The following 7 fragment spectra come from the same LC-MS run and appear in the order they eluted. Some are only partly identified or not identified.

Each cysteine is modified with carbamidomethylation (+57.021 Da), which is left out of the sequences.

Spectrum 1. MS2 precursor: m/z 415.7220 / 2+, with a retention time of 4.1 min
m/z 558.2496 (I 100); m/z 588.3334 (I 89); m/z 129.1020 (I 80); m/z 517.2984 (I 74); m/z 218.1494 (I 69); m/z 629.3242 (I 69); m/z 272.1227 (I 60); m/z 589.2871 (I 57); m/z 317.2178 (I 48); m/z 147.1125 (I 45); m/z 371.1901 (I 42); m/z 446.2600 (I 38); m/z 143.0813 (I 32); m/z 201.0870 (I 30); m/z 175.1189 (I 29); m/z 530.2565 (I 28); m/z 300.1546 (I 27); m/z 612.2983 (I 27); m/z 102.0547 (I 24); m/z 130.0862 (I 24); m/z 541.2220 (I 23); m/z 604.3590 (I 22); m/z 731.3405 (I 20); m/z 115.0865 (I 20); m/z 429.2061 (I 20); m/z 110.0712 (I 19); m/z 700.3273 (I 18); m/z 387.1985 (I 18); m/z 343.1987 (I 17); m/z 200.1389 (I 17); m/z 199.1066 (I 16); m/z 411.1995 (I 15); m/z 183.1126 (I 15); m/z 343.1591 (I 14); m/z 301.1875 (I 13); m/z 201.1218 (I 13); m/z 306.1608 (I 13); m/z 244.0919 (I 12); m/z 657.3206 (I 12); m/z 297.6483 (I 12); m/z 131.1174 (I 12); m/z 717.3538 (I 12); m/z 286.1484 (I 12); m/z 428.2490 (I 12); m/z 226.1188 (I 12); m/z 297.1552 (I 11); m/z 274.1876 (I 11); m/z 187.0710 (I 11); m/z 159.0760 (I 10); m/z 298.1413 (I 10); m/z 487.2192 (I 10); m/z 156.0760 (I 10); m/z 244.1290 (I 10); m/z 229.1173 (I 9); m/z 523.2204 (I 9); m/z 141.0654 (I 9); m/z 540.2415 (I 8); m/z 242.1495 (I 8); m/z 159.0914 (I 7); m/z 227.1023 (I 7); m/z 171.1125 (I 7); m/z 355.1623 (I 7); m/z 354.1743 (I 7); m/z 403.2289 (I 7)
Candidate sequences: {"LQGEIDR": 0.40, "LQEGEVR": 0.20, "other": 0.40}
The evidence is split between these peptides.
Marked peaks under the best match: 102.0547 -> imm E | 175.1189 -> y1 | 242.1495 -> b2 | 286.1484 -> y5-H2O++ | 403.2289 -> y3 | 589.2871 -> y5 | 700.3273 -> y6-NH3 | 717.3538 -> y6

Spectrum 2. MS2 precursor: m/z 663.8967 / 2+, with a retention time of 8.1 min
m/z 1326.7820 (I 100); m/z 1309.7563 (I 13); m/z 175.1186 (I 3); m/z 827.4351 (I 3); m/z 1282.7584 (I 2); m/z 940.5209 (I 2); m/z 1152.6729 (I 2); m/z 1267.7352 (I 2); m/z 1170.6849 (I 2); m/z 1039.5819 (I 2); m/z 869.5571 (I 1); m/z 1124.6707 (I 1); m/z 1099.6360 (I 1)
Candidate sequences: {"RATEQLQIVLR": 0.90}
Modified residues: none | Matched intensity: 87%
Marked peaks: 175.1186 -> y1 | 827.4351 -> b7 | 869.5571 -> y7 | 940.5209 -> b8 | 1039.5819 -> b9 | 1099.6360 -> y9 | 1124.6707 -> a10 | 1152.6729 -> b10 | 1170.6849 -> y10 | 1326.7820 -> p

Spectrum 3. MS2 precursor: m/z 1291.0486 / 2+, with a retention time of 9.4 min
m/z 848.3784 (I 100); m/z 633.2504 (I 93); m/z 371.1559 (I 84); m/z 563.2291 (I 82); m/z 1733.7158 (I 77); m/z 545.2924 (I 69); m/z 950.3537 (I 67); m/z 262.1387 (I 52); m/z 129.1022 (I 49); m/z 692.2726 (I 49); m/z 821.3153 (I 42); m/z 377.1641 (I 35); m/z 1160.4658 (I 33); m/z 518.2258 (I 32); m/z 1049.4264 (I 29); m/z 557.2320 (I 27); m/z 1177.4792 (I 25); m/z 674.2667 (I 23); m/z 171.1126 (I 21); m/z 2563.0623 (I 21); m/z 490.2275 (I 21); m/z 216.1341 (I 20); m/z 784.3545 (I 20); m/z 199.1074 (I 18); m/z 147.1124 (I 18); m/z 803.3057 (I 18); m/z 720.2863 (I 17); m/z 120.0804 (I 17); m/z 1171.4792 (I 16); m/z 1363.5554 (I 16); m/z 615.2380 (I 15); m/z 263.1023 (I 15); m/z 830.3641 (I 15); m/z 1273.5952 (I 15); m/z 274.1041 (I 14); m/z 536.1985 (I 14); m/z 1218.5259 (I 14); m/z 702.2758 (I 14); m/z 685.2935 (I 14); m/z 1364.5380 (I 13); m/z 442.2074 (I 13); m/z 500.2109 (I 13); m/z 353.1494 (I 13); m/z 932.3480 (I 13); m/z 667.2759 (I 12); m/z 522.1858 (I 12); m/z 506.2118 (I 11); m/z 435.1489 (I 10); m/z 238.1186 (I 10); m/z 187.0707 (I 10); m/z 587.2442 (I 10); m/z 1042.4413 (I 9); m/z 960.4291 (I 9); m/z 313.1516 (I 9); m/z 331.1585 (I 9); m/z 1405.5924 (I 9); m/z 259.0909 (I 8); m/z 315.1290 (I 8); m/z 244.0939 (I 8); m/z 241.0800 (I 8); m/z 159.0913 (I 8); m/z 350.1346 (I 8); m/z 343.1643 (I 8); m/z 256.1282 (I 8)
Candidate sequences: {"PTGDFDSKPSWADQVEEEGEDDK": 0.99}
Modified residues: none | Matched intensity: 85%
Marked peaks: 120.0804 -> imm F | 129.1022 -> y1-H2O | 147.1124 -> y1 | 159.0913 -> imm W | 171.1126 -> a2 | 187.0707 -> int. AD | 199.1074 -> b2 | 216.1341 -> int. SK | 238.1186 -> b3-H2O | 241.0800 -> int. EE-H2O | 244.0939 -> int. DQ | 256.1282 -> b3 | 259.0909 -> int. EE | 262.1387 -> y2 | 263.1023 -> int. DF | 274.1041 -> int. TGD | 313.1516 -> int. DSK-H2O | 315.1290 -> int. ADQ | 331.1585 -> int. DSK | 350.1346 -> int. FDS | 353.1494 -> b4-H2O | 371.1559 -> b4 | 377.1641 -> y3 | 435.1489 -> int. GDFD | 442.2074 -> int. PSWA | 490.2275 -> a5 | 500.2109 -> b5-H2O | 506.2118 -> y4 | 518.2258 -> b5 | 557.2320 -> int. PSWAD | 563.2291 -> y5 | 615.2380 -> b6-H2O | 633.2504 -> b6 | 674.2667 -> y6-H2O | 685.2935 -> int. PSWADQ | 692.2726 -> y6 | 702.2758 -> b7-H2O | 720.2863 -> b7 | 803.3057 -> y7-H2O | 821.3153 -> y7 | 830.3641 -> b8-H2O | 848.3784 -> b8 | 932.3480 -> y8-H2O | 950.3537 -> y8 | 1049.4264 -> y9 | 1160.4658 -> b21++ | 1177.4792 -> y10 | 1218.5259 -> b11 | 1363.5554 -> y12 | 1733.7158 -> y15

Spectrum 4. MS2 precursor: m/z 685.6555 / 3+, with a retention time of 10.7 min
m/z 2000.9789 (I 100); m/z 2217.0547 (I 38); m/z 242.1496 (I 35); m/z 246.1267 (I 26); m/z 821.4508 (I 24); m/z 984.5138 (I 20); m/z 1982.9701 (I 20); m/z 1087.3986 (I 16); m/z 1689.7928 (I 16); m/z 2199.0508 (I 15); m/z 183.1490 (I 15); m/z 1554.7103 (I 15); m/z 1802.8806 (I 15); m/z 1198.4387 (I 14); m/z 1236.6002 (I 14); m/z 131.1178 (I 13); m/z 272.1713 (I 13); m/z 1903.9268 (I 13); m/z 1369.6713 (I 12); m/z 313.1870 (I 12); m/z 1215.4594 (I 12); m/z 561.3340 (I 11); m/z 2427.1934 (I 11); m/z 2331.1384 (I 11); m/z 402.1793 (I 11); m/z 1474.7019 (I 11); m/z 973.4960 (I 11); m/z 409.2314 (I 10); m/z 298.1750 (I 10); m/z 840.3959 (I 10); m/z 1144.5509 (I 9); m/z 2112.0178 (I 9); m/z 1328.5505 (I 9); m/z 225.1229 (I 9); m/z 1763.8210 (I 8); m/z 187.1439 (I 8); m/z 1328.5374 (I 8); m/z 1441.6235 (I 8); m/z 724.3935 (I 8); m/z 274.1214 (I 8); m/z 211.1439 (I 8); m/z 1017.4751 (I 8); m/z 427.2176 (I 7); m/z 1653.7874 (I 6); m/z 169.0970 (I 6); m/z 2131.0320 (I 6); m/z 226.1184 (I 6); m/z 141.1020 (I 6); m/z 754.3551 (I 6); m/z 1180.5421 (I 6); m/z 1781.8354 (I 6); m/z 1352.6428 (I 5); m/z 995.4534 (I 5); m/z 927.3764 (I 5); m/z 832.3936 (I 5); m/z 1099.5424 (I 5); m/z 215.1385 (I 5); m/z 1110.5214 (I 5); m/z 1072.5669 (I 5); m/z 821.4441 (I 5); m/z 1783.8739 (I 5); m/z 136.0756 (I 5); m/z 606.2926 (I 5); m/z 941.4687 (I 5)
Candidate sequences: {"CLQVLLLQCDCQDHPR": 0.99}
Modified residues: only the fixed ones | Matched intensity: 22%
Marked peaks: 246.1267 -> a2 | 272.1713 -> y2 | 274.1214 -> b2 | 402.1793 -> b3 | 409.2314 -> y3 | 927.3764 -> y7 | 1087.3986 -> y8 | 1198.4387 -> y9-NH3 | 1215.4594 -> y9 | 1328.5505 -> y10 | 1441.6235 -> y11 | 1554.7103 -> y12 | 1653.7874 -> y13 | 1763.8210 -> y14-H2O | 1781.8354 -> y14

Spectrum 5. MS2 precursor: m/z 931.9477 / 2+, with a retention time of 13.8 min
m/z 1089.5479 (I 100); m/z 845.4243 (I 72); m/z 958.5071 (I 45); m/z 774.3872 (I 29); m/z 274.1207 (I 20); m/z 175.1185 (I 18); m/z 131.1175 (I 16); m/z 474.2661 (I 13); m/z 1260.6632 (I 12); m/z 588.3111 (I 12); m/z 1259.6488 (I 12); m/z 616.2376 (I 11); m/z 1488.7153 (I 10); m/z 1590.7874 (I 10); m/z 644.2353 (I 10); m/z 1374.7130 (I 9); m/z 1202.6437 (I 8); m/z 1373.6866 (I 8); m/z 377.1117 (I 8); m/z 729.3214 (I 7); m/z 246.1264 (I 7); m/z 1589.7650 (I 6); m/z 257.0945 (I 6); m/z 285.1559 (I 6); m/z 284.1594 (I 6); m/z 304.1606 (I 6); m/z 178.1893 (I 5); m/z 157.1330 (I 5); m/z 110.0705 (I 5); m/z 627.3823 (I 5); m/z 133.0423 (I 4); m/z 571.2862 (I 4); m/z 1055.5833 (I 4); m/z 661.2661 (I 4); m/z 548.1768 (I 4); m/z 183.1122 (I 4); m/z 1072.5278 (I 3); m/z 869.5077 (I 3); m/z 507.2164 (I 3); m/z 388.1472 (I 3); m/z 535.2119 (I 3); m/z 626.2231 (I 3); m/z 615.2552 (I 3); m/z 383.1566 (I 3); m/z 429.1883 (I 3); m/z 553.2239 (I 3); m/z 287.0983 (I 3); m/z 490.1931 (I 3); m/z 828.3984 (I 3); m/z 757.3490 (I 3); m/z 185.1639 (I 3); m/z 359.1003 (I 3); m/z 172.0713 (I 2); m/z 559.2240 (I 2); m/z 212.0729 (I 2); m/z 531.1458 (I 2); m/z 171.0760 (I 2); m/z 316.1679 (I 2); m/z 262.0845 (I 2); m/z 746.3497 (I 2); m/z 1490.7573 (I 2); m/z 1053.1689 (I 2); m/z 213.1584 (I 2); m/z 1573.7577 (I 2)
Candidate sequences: {"LCTDNGIMIAWNGIER": 0.99}
Modified residues: only the fixed ones | Matched intensity: 76%
Marked peaks: 133.0423 -> imm C(cam) | 172.0713 -> int. NG | 175.1185 -> y1 | 246.1264 -> a2 | 262.0845 -> int. CT | 274.1207 -> b2 | 285.1559 -> int. NGI | 287.0983 -> int. DNG | 304.1606 -> y2 | 316.1679 -> int. MIA | 359.1003 -> int. CTD-H2O | 377.1117 -> int. CTD | 388.1472 -> int. TDNG | 429.1883 -> int. AWNG | 474.2661 -> y4 | 490.1931 -> b4 | 571.2862 -> y5-NH3 | 588.3111 -> y5 | 644.2353 -> b6-NH3 | 661.2661 -> b6 | 757.3490 -> y6-NH3 | 774.3872 -> y6 | 828.3984 -> y7-NH3 | 845.4243 -> y7 | 958.5071 -> y8 | 1072.5278 -> y9-NH3 | 1089.5479 -> y9 | 1202.6437 -> y10 | 1259.6488 -> y11 | 1260.6632 -> y11 13C | 1373.6866 -> y12 | 1488.7153 -> y13 | 1589.7650 -> y14

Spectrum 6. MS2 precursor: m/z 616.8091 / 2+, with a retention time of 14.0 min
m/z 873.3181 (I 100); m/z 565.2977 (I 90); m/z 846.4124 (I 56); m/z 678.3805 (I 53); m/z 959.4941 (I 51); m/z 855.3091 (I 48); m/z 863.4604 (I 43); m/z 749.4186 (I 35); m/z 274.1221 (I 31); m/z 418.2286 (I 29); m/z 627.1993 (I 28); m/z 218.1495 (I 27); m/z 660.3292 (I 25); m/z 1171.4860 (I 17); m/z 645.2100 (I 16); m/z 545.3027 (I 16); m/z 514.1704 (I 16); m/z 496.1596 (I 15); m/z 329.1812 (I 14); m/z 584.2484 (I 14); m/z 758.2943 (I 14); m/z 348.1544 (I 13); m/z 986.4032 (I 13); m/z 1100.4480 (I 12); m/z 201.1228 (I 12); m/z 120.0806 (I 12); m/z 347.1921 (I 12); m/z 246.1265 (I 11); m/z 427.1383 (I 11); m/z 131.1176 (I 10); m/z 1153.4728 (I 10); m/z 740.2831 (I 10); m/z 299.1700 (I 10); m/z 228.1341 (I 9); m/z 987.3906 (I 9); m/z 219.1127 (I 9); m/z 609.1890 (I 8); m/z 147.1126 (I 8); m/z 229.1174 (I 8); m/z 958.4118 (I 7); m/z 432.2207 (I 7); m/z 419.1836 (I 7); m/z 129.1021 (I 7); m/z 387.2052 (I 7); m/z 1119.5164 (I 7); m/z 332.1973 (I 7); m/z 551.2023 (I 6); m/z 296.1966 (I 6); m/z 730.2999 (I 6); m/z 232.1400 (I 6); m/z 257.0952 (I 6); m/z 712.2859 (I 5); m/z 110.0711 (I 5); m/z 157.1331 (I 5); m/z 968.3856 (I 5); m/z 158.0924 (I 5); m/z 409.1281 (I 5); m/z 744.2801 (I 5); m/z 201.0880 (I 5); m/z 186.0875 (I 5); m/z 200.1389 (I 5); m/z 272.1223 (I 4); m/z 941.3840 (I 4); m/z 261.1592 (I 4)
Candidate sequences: {"LCLWDLAEGR": 0.99}
Modified residues: only the fixed ones | Matched intensity: 21%
Marked peaks: 158.0924 -> y1-NH3 | 232.1400 -> y2 | 246.1265 -> a2 | 274.1221 -> b2 | 387.2052 -> b3 | 432.2207 -> y4 | 545.3027 -> y5 | 660.3292 -> y6 | 846.4124 -> y7 | 959.4941 -> y8 | 1119.5164 -> y9

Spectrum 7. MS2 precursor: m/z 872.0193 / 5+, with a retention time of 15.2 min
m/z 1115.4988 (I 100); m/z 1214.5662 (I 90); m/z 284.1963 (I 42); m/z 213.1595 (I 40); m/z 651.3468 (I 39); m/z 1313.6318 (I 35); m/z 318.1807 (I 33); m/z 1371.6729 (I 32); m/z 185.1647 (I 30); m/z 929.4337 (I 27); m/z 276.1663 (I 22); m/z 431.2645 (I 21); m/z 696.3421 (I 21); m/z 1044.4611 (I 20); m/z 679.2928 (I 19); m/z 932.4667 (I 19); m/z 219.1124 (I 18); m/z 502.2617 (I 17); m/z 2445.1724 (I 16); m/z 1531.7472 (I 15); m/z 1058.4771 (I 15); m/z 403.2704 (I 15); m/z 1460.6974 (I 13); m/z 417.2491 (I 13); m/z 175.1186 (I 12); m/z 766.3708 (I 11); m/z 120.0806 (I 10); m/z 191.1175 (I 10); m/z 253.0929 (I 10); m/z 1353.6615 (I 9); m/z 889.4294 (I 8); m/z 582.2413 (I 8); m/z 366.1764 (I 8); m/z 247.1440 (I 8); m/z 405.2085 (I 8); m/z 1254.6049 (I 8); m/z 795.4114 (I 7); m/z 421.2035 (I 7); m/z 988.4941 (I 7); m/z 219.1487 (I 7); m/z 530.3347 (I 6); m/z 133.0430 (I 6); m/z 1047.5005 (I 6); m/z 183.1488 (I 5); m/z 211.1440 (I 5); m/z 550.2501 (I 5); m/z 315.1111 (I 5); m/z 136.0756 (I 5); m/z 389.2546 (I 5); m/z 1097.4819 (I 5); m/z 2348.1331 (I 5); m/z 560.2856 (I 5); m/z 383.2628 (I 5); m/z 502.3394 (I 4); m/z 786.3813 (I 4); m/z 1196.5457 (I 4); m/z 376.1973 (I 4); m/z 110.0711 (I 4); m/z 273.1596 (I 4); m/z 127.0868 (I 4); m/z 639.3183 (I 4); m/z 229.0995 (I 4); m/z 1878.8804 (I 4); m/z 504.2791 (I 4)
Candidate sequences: {"DHLPPPEEEPLVLMCGPPPMIQYACLPNLDHVGHPTER": 0.99}
Modified residues: only the fixed ones | Matched intensity: 28%
Marked peaks: 110.0711 -> imm H | 133.0430 -> imm C(cam) | 136.0756 -> imm Y | 175.1186 -> y1 | 253.0929 -> b2 | 315.1111 -> int. CGP | 366.1764 -> b3 | 405.2085 -> y3 | 502.2617 -> y4 | 550.2501 -> int. PPPEE | 560.2856 -> b5 | 582.2413 -> int. PPEEE | 639.3183 -> y5 | 679.2928 -> int. PPPEEE | 696.3421 -> y6 | 786.3813 -> b7 | 795.4114 -> y7 | 932.4667 -> y8 | 1044.4611 -> b9 | 1047.5005 -> y9 | 1254.6049 -> b11 | 1353.6615 -> b12 | 1371.6729 -> y12 | 1878.8804 -> y16 | 2348.1331 -> y20 | 2445.1724 -> y21

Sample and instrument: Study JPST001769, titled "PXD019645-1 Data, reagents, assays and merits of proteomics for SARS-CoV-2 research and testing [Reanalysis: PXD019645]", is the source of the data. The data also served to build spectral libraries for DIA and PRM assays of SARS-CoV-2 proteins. Proteins were proteolysed with trypsin. Data acquired on Orbitrap Fusion Lumos.